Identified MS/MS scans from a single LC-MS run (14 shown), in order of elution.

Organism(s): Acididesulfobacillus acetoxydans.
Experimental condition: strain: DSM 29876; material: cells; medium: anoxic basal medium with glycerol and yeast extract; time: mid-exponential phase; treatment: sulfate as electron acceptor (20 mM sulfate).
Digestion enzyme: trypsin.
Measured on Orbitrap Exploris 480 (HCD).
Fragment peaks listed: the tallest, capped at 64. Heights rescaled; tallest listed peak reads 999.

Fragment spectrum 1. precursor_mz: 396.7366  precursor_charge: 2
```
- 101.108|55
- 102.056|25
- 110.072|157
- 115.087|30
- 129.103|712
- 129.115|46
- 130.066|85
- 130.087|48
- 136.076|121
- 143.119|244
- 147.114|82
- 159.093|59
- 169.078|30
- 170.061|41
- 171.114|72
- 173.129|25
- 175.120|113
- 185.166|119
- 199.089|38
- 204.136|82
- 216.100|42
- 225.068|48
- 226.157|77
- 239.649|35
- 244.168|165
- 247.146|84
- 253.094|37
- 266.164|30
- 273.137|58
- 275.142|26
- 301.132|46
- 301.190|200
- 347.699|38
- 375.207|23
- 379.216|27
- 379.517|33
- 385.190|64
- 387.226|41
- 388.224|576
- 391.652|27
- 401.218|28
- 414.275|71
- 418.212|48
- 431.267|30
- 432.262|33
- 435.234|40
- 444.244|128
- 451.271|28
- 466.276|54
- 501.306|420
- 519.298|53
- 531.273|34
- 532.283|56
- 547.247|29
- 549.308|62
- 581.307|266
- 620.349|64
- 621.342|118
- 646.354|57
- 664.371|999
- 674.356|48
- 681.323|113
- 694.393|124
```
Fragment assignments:
- 147.11: y(1)
- 244.17: y(2)
- 301.19: y(3)
- 414.28: y(4)
- 501.31: y(5)
- 664.37: y(6)
- 549.31: b(5)
- 646.35: b(6)
- 129.10: y(1)-18
- 130.09: y(1)-17
- 226.16: y(2)-18
- 275.14: b(2)-17
- 532.28: b(5)-17
- 101.11: a(1)
- 388.22: prec-17^2+
- 143.12: internal LG-28
- 171.11: internal LG
- 136.08: immonium Y
Suggested sequence: KYSLGPK
Match confidence: near certain
Mass error: +5.7 ppm | Organism: Acididesulfobacillus acetoxydans

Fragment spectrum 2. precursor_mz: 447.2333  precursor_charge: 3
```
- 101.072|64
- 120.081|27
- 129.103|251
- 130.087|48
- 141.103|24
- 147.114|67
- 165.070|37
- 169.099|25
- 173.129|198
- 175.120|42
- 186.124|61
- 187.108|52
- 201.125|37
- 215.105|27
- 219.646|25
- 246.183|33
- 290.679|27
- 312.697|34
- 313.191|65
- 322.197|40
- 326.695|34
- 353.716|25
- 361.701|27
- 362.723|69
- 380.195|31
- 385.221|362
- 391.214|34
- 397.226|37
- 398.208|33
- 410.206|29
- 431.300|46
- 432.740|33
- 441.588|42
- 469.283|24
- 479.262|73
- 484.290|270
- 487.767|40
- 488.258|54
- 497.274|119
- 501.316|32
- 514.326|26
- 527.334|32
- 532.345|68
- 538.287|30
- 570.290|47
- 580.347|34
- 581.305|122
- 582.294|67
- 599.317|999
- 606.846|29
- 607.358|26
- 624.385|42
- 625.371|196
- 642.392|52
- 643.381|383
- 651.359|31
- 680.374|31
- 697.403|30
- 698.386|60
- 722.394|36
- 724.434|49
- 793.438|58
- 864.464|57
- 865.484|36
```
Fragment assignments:
- 175.12: y(1)
- 651.36: y(5)
- 722.39: y(6)
- 361.70: y(6)^2+
- 793.44: y(7)
- 397.23: y(7)^2+
- 864.46: y(8)
- 432.74: y(8)^2+
- 570.29: y(10)^2+
- 201.13: b(2)
- 487.77: y(9)-18^2+
- 488.26: y(9)-17^2+
- 538.29: y(10)-64^2+
- 173.13: a(2)
- 101.07: immonium Q
- 120.08: immonium F
Suggested sequence: SIM[Oxidation]QAAASNFKR
Match confidence: very likely
Mass error: +5.0 ppm | Organism: Acididesulfobacillus acetoxydans

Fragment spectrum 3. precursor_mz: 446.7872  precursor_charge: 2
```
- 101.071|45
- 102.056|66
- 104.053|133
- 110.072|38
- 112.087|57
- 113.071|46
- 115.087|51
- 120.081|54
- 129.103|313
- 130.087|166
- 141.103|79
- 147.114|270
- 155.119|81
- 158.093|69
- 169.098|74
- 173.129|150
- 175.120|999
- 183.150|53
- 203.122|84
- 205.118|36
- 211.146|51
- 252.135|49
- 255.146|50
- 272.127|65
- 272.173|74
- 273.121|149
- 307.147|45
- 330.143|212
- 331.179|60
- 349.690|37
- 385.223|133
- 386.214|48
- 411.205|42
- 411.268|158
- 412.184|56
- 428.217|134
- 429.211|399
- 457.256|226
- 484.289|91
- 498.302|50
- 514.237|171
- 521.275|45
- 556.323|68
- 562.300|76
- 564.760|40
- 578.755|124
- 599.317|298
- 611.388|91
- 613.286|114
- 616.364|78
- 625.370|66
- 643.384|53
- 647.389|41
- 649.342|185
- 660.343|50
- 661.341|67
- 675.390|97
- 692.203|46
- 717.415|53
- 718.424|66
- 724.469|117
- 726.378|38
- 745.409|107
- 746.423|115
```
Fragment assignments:
- 147.11: y(1)
- 498.30: y(4)
- 611.39: y(5)
- 724.47: y(6)
- 411.27: y(7)^2+
- 169.10: b(2)
- 129.10: y(1)-18
- 130.09: y(1)-17
- 141.10: a(2)
- 110.07: immonium H
Suggested sequence: APILHTLK
Match confidence: very likely
Mass error: +6.3 ppm | Organism: Acididesulfobacillus acetoxydans
Likely also present: FRDGHIEGDEAVANPR, charge 4, m/z 446.47; its peaks: y(1) 175.12, y(2) 272.17, y(3) 386.21, y(4) 457.26, y(5) 556.32, b(5) 613.29

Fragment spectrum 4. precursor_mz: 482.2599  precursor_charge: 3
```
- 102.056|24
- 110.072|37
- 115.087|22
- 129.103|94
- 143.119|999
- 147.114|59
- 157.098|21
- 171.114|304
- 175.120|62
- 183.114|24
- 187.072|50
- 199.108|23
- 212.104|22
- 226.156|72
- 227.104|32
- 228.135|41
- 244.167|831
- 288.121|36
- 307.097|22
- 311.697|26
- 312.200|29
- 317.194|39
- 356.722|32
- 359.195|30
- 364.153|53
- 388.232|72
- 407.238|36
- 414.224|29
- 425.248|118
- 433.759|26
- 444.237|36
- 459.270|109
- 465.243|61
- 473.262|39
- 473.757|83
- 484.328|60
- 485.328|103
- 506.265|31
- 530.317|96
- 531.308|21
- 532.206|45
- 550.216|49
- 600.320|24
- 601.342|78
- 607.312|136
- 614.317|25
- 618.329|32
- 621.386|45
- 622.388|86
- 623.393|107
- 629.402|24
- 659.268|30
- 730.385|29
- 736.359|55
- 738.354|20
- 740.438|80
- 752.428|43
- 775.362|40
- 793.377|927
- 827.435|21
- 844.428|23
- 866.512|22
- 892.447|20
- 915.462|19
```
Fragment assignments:
- 175.12: y(1)
- 317.19: y(3)
- 388.23: y(4)
- 459.27: y(5)
- 601.34: y(7)
- 730.39: y(8)
- 827.44: y(9)
- 414.22: y(9)^2+
- 618.33: b(6)
- 844.43: b(8)
- 915.46: b(9)
- 506.27: y(11)-18^2+
- 102.06: immonium E
Suggested sequence: GKMVTTPEAAAAAAR
Match confidence: very likely
Mass error: +5.2 ppm | Organism: Acididesulfobacillus acetoxydans
Likely also present: AVGETFDPK, charge 2, m/z 482.25; its peaks: y(1) 147.11, b(2) 171.11, b(3) 228.14, y(2) 244.17, y(3) 359.20, y(5) 607.31, y(7) 793.38, y(8) 892.45

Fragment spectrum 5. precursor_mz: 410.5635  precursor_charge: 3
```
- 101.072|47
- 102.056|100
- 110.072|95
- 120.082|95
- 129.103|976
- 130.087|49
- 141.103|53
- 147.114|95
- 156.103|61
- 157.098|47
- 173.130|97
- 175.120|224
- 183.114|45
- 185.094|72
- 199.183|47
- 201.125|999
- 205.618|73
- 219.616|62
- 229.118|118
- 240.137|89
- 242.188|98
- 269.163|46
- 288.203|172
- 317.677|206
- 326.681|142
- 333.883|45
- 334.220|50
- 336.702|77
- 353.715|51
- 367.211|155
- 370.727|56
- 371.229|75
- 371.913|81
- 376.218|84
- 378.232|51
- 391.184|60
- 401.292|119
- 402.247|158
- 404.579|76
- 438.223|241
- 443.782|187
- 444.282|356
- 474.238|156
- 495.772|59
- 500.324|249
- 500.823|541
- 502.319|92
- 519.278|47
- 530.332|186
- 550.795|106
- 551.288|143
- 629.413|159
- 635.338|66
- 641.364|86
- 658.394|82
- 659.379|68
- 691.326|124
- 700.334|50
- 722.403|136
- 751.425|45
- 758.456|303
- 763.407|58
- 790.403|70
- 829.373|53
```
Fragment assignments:
- 175.12: y(1)
- 288.20: y(2)
- 401.29: y(3)
- 530.33: y(4)
- 659.38: y(5)
- 551.29: y(9)^2+
- 474.24: b(4)
- 700.33: b(6)
- 829.37: b(7)
- 641.36: y(5)-18
- 519.28: b(9)-18^2+
- 102.06: immonium E
Suggested sequence: KPM[Oxidation]TPEELLR
Match confidence: very likely
Mass error: +16.3 ppm | Organism: Acididesulfobacillus acetoxydans
Likely also present: RGSHITVVVGDKKED, charge 4, m/z 410.73; its peaks: y(3) 391.18, b(4) 438.22, y(6) 691.33, b(7) 751.43, y(7) 790.40

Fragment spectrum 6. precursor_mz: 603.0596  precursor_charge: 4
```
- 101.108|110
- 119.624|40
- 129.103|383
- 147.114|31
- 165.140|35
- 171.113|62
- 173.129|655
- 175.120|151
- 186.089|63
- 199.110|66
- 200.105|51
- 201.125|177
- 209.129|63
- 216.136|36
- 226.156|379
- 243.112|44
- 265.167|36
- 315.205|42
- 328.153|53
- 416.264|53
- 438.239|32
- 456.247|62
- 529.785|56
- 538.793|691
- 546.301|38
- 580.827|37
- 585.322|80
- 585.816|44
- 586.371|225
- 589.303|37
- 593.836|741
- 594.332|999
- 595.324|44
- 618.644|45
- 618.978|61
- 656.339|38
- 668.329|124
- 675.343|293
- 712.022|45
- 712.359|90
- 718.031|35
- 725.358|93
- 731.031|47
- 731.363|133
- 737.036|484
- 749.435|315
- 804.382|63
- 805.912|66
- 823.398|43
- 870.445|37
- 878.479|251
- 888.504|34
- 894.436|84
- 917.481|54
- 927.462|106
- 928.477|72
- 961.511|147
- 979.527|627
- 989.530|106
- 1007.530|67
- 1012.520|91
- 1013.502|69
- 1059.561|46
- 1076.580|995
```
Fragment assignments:
- 175.12: y(1)
- 546.30: y(5)
- 675.34: y(6)
- 804.38: y(7)
- 589.30: y(11)^2+
- 668.33: y(13)^2+
- 805.91: y(15)^2+
- 870.45: y(16)^2+
- 927.46: y(17)^2+
- 618.64: y(17)^3+
- 656.34: y(18)^3+
- 1012.52: y(19)^2+
- 718.03: y(20)^3+
- 737.04: y(21)^3+
- 201.13: b(2)
- 173.13: a(2)
- 243.11: internal GQG
- 101.11: immonium K
- 618.98: y(17)^3+ 13C
Suggested sequence: SLGQGINEFKSATSGKEEAKGDR
Match confidence: near certain
Mass error: +6.7 ppm | Organism: Acididesulfobacillus acetoxydans
Likely also present: KPTEYGIQLR, charge 2, m/z 602.84; its peaks: b(2) 226.16, y(3) 416.26, b(4) 456.25, y(5) 586.37, y(6) 749.44, y(7) 878.48, b(8) 917.48, y(8) 979.53, y(9) 1076.58

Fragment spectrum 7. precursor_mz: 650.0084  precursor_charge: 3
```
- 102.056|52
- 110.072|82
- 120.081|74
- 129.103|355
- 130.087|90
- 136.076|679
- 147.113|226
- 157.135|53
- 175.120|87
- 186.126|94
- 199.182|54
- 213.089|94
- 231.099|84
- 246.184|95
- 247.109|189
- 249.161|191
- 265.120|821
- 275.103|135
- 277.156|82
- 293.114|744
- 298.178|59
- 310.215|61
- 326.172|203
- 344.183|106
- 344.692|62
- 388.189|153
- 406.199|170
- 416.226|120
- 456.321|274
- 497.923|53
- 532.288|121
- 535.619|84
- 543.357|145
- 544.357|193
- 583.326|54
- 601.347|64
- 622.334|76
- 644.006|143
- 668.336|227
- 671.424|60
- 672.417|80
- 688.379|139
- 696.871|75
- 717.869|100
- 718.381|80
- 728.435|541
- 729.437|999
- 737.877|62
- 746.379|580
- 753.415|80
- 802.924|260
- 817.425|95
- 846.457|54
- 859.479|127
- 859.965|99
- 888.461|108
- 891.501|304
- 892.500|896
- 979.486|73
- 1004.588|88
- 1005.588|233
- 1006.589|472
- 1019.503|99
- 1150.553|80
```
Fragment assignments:
- 175.12: y(1)
- 416.23: y(4)
- 601.35: y(6)
- 688.38: y(7)
- 344.69: y(7)^2+
- 817.43: y(8)
- 888.46: y(9)
- 1019.50: y(10)
- 1150.55: y(11)
- 668.34: y(13)^2+
- 717.87: y(14)^2+
- 746.38: y(15)^2+
- 802.92: y(16)^2+
- 535.62: y(16)^3+
- 231.10: b(2)
- 344.18: b(3)
- 213.09: b(2)-18
- 326.17: b(3)-18
- 102.06: a(1)
- 644.01: prec-18^3+
Suggested sequence: ETLIGVGKMMAESGKSPGR
Match confidence: near certain
Mass error: +6.0 ppm | Organism: Acididesulfobacillus acetoxydans
Likely also present: EYLYGQSPLVK, charge 2, m/z 648.85; its peaks: y(1) 147.11, y(2) 246.18, b(2) 293.11, b(3) 406.20, y(4) 456.32, y(5) 543.36, y(7) 728.44, y(8) 891.50, y(9) 1004.59

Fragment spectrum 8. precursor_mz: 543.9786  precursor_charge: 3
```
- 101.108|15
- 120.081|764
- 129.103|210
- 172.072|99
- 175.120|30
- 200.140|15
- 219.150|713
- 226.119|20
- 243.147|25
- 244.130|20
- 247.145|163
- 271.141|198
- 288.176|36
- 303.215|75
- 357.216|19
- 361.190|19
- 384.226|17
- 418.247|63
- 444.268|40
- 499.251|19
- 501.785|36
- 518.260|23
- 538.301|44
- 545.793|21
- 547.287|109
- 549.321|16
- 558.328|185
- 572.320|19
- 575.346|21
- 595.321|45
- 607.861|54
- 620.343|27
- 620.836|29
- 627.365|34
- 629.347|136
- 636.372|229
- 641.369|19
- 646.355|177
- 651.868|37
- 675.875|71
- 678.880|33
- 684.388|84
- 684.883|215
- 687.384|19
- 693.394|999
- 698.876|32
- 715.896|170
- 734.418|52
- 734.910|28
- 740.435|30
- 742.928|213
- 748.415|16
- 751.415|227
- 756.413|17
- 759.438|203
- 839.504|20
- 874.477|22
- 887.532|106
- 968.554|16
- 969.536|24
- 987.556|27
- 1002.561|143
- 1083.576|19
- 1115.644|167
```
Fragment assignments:
- 175.12: y(1)
- 575.35: y(4)
- 288.18: y(4)^2+
- 545.79: y(9)^2+
- 595.32: y(10)^2+
- 651.87: y(11)^2+
- 687.38: y(12)^2+
- 715.90: y(13)^2+
- 751.42: y(14)^2+
- 200.14: b(2)
- 101.11: a(1)
- 538.30: prec-17^3+
Suggested sequence: KAGAIVGETLDLMRR
Match confidence: very likely
Mass error: +6.6 ppm | Organism: Acididesulfobacillus acetoxydans
Likely also present: FVNGVLDKLVEDRK, charge 3, m/z 544.65; its peaks: b(2) 247.15, y(2) 303.22, b(3) 361.19, y(4) 547.29, y(5) 646.36, y(6) 759.44, y(7) 887.53, y(8) 1002.56, y(9) 1115.64

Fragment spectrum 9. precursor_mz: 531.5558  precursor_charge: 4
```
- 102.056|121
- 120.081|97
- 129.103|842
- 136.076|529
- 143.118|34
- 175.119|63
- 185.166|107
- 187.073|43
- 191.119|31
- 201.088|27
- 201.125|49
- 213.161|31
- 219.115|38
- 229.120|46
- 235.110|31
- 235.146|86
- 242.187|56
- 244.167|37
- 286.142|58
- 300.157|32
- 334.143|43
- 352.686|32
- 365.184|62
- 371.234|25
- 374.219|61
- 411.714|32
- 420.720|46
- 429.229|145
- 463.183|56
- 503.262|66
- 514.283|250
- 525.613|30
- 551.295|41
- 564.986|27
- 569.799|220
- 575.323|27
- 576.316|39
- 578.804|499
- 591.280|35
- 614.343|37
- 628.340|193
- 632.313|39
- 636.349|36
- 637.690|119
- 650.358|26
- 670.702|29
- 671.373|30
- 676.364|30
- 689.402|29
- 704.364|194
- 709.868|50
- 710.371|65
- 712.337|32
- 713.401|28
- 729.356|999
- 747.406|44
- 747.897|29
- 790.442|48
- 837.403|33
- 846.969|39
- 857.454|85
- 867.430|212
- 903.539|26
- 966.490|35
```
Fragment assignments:
- 175.12: y(1)
- 576.32: y(5)
- 689.40: y(6)
- 790.44: y(7)
- 903.54: y(8)
- 747.41: y(13)^2+
- 846.97: y(15)^2+
- 564.99: y(15)^3+
- 637.69: y(17)^3+
- 670.70: y(18)^3+
- 213.16: b(2)
- 650.36: b(18)^3+
- 671.37: y(6)-18
- 185.17: a(2)
- 102.06: immonium E
- 120.08: immonium F
Suggested sequence: LVAFAKDFAEKITLSKGER
Match confidence: very likely
Mass error: +7.3 ppm | Organism: Acididesulfobacillus acetoxydans

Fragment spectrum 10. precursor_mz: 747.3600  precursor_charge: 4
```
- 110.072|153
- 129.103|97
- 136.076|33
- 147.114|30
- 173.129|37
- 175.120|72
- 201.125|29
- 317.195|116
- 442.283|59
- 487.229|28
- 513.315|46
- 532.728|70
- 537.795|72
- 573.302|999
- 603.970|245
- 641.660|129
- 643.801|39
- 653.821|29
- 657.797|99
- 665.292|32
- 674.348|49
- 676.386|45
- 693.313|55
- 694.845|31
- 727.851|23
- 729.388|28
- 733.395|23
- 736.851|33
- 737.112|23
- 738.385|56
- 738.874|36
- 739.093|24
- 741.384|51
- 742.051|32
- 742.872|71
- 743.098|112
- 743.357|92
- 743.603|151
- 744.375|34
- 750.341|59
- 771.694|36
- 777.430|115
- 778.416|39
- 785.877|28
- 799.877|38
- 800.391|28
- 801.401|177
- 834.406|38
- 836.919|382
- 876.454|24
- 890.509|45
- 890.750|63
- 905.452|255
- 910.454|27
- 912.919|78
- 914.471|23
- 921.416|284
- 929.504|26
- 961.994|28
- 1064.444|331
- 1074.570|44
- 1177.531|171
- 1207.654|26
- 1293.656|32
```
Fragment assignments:
- 175.12: y(1)
- 317.20: y(3)
- 674.35: y(6)
- 573.30: y(10)^2+
- 694.85: y(12)^2+
- 744.38: y(13)^2+
- 801.40: y(14)^2+
- 836.92: y(15)^2+
- 905.45: y(16)^2+
- 603.97: y(16)^3+
- 961.99: y(17)^2+
- 641.66: y(17)^3+
- 487.23: b(4)
- 1064.44: b(10)
- 532.73: b(10)^2+
- 1177.53: b(11)
- 657.80: b(12)^2+
- 693.31: b(13)^2+
- 750.34: b(14)^2+
- 799.88: b(15)^2+
- 921.42: b(17)^2+
- 771.69: b(21)^3+
- 890.75: b(24)^3+
- 743.10: prec-17^4+
- 110.07: immonium H
Suggested sequence: NTRDGGFSNDIHANVQDVRTDIEDAAR
Match confidence: very likely
Mass error: +6.2 ppm | Organism: Acididesulfobacillus acetoxydans

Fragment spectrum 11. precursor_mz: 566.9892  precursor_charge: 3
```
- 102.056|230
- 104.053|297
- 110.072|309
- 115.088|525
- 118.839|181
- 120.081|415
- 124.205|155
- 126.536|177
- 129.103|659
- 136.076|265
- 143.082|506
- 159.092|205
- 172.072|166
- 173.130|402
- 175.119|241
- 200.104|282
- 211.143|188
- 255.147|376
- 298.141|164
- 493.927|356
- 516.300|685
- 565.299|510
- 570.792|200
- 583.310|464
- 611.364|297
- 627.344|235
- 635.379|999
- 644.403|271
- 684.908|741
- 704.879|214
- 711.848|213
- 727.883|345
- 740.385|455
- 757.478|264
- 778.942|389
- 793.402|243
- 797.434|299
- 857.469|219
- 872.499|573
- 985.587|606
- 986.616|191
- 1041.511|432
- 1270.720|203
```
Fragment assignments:
- 175.12: y(1)
- 516.30: y(4)
- 644.40: y(5)
- 757.48: y(6)
- 872.50: y(7)
- 985.59: y(8)
- 635.38: y(11)^2+
- 684.91: y(12)^2+
- 778.94: y(14)^2+
- 143.08: b(2)
- 200.10: b(3)
- 115.09: a(2)
- 172.07: internal GN
- 211.14: internal PL
- 104.05: immonium M
Suggested sequence: AAGMVGNLLDLKPLMR
Match confidence: near certain
Mass error: +8.1 ppm | Organism: Acididesulfobacillus acetoxydans

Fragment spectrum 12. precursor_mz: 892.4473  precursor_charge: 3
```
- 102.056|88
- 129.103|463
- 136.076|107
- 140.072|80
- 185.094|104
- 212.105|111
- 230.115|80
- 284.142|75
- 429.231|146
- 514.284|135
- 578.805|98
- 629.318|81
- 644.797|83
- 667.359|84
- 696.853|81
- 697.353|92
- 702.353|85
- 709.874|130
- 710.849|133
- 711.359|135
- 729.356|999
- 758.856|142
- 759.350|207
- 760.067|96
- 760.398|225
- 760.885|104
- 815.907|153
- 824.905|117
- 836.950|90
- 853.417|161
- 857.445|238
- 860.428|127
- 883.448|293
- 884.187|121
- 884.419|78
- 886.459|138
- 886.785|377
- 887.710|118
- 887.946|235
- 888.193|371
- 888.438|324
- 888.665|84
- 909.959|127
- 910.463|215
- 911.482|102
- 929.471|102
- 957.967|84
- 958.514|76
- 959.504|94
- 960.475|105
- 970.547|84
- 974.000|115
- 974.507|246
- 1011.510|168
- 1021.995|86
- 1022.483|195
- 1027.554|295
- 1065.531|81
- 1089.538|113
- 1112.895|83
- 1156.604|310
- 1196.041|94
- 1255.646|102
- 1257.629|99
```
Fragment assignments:
- 729.36: y(6)
- 857.45: y(7)
- 429.23: y(7)^2+
- 970.55: y(8)
- 1027.55: y(9)
- 514.28: y(9)^2+
- 1156.60: y(10)
- 578.81: y(10)^2+
- 709.87: y(12)^2+
- 883.45: y(15)^2+
- 212.11: b(2)
- 667.36: b(6)
- 1257.63: b(11)
- 629.32: b(11)^2+
- 710.85: b(12)^2+
- 824.91: b(14)^2+
- 853.42: b(15)^2+
- 909.96: b(16)^2+
- 974.00: b(17)^2+
- 815.91: b(14)-18^2+
- 886.46: prec-18^3+
- 886.79: prec-17^3+
- 102.06: immonium E
- 136.08: immonium Y
- 910.46: b(16)^2+ 13C
- 974.51: b(17)^2+ 13C
Suggested sequence: NPADRIKDFAEYVEGLKPEEAQR
Match confidence: very likely
Mass error: -5.6 ppm | Organism: Acididesulfobacillus acetoxydans

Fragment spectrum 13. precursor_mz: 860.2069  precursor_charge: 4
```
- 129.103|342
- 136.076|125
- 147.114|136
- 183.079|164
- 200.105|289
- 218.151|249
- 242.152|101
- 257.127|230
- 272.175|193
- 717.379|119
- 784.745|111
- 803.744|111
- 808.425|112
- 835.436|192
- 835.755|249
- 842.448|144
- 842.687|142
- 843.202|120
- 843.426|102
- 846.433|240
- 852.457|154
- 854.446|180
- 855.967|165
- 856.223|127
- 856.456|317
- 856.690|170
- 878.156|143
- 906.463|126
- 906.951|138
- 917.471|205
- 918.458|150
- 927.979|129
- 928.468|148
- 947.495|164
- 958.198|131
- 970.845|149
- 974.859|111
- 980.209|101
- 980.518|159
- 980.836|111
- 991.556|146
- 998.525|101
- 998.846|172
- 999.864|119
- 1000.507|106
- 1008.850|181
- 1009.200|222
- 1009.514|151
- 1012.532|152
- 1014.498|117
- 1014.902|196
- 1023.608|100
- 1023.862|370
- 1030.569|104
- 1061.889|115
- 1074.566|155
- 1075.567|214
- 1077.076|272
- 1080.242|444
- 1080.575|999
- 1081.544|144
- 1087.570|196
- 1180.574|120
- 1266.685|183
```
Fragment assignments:
- 147.11: y(1)
- 218.15: y(2)
- 717.38: y(7)
- 846.43: y(8)
- 917.47: y(9)
- 1030.57: y(10)
- 1087.57: y(11)
- 999.86: y(30)^3+
- 1080.24: y(33)^3+
- 842.45: y(34)^4+
- 200.11: b(2)
- 257.13: b(3)
- 906.46: b(19)^2+
- 1012.53: b(21)^2+
- 129.10: y(1)-18
- 1077.08: y(21)-18^2+
- 183.08: b(2)-17
- 855.97: prec-17^4+
- 242.15: internal GLA
- 856.22: prec-17^4+ 13C
- 1080.58: y(33)^3+ 13C
Suggested sequence: AQGLAAAEAERAAGMARADVLKAQGLAEAEAVEAK
Match confidence: very likely
Mass error: +7.3 ppm | Organism: Acididesulfobacillus acetoxydans

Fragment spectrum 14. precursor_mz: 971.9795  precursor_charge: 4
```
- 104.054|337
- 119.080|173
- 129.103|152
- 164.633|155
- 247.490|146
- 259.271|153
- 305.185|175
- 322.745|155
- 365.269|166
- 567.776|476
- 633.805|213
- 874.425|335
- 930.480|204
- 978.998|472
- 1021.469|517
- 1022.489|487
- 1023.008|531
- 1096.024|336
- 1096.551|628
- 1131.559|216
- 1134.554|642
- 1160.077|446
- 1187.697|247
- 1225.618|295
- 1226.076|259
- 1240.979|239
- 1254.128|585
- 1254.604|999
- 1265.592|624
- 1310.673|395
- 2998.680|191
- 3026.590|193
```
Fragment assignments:
- 305.19: y(3)
- 1310.67: y(12)
- 930.48: y(17)^2+
- 979.00: y(18)^2+
- 1022.49: y(19)^2+
- 1096.02: y(20)^2+
- 1131.56: y(21)^2+
- 1160.08: y(22)^2+
- 1225.62: y(23)^2+
- 1254.13: y(24)^2+
- 1021.47: b(9)
- 1134.55: b(10)
- 567.78: b(10)^2+
- 1265.59: b(11)
- 129.10: y(1)-18
- 104.05: immonium M
Suggested sequence: MTSRETSDLLMIGMGAFSPLTGFMGKQDYESVVGTK
Match confidence: very likely
Mass error: +9.9 ppm | Organism: Acididesulfobacillus acetoxydans